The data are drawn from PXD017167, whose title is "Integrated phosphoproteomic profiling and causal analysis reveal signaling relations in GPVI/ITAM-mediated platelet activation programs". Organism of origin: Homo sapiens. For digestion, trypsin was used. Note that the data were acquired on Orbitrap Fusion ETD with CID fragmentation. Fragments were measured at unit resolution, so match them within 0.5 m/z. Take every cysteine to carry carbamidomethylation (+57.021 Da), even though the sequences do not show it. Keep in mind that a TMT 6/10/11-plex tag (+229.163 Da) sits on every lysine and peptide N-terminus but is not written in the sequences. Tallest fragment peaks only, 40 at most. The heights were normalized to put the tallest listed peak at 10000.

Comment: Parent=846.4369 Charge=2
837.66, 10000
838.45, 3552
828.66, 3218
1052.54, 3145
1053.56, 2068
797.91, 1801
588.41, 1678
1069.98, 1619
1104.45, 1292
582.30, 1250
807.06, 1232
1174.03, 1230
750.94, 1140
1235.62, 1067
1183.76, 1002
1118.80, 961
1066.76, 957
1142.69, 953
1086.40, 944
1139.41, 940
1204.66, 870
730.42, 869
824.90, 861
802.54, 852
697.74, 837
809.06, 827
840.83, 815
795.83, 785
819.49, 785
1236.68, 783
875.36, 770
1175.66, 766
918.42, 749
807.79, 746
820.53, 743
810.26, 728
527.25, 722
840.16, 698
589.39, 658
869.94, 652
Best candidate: unassigned